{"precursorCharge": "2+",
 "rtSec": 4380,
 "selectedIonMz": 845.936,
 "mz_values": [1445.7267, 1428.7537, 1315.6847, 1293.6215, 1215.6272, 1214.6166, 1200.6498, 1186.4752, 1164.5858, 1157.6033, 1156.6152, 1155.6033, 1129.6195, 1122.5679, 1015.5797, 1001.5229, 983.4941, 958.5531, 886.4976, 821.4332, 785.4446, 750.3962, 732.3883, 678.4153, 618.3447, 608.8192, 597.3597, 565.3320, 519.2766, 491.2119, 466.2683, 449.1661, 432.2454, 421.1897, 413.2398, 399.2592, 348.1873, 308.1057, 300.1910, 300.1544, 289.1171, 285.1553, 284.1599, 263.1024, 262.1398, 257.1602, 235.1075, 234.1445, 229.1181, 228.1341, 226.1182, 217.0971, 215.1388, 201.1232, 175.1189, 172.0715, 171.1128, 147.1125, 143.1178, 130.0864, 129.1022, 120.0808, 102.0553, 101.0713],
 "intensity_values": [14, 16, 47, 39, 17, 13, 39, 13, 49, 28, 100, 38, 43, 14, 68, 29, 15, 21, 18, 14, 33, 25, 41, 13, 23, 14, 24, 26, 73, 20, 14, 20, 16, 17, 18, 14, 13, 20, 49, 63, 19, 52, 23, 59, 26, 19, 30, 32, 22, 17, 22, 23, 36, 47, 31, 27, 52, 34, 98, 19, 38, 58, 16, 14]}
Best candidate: GNILEYDTPESLLAR
Est. probability: 99%
Not ruled out: n/a
Monoisotopic mass: 1689.8574 Da; Share of listed intensity explained: 16%; Stretches of unproven order: G1-N2, P9-A14
Peak labels: 102.0553: Imm-E, 172.0715: b2, 175.1189: y1, 257.1602: a3, 285.1553: b3, 785.4446: y7, 886.4976: y8, 1001.5229: y9, 1164.5858: y10, 1293.6215: y11

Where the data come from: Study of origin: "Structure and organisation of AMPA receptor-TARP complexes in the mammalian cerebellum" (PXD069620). Sample organism: Sus scrofa domesticus. Sample details: material: cerebellar synaptosome AMPA receptor complexes; treatment: GluA4 nanobody (Nb74) pull-down. Proteins were digested with trypsin. Spectra were acquired by HCD fragmentation; the instrument was Q Exactive Plus.